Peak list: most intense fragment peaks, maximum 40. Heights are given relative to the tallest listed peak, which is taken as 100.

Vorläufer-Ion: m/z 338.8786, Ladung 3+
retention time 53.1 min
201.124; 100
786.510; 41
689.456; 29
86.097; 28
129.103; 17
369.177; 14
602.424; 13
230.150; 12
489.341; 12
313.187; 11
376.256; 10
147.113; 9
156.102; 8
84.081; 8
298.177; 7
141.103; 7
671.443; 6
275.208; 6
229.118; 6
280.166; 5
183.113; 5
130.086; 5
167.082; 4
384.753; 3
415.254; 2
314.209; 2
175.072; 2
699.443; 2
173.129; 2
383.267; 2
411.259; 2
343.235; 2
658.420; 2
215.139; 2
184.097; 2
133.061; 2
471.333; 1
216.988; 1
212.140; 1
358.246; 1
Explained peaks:
84.081 → Imm-K-NH3
86.097 → Imm-L/I
129.103 → y1-H2O+
130.086 → y1-NH3+
147.113 → y1+
201.124 → a2+
212.140 → internal-TK-H2O
215.139 → internal-IT
229.118 → b2+
230.150 → internal-TK
275.208 → y2+
298.177 → a3+
314.209 → internal-SII
343.235 → internal-ITK
358.246 → y3-H2O+
376.256 → y3+
384.753 → y7-H2O++
411.259 → internal-IPSI
415.254 → internal-SIIT
471.333 → y4-H2O+
489.341 → y4+
602.424 → y5+
671.443 → y6-H2O+
689.456 → y6+
786.510 → y7+
Top hit: DIPSIITKK (confidence 0.99)
Backbone bonds with an ion: 7 of 8
Precursor neutral mass: 1013.614 Da
Order not shown by the fragments: D1-I2

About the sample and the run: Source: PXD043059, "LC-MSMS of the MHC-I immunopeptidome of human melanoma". The sample was obtained from Homo sapiens. Sample details: extract: MHC class I immunoprecipitated peptides. These peptides were analyzed without prior protease digestion. Run on orbitrap.